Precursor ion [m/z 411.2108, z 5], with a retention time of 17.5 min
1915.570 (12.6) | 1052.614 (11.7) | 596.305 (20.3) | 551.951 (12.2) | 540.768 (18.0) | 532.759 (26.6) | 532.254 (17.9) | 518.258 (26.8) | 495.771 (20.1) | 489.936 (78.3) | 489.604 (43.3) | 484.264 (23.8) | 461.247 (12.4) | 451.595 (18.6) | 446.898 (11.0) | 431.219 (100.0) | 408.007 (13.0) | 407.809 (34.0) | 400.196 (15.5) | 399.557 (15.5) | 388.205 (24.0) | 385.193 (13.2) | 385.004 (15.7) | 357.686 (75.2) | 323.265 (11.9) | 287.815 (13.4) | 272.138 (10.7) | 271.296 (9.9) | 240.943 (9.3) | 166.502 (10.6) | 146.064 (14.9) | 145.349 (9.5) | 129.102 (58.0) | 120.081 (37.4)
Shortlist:
1. DRAGPGRHSEKFGGRPDRG [0.90]
Modified residues: none
Elemental formula: C84H134N34O27
Precursor error: +0.9 ppm
Explained intensity: 44%
Backbone bonds with an ion: 6 of 18
Fragment matches: [(120.081, "immonium F"), (272.138, "b(2)"), (287.815, "y(8)+++"), (357.686, "y(7)++"), (388.205, "y(18)^5"), (400.196, "b(4)"), (407.809, "precursor-NH3^5"), (408.007, "precursor-NH3^5 isotope"), (431.219, "y(8)++"), (446.898, "b(12)+++"), (532.254, "b(10)++"), (596.305, "b(11)++")]

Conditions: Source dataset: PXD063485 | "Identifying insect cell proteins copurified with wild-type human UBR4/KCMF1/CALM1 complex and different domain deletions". Organism: Trichoplusia ni. Sample details: strain: High Five cells; material: purified recombinant human UBR4/KCMF1/CALM1 complex with copurified insect proteins; extract: HisTrap affinity and size-exclusion purification. Protein digestion was performed with Asp-N. The peptide ions were fragmented by HCD; the mass spectrometer was Orbitrap Exploris 480.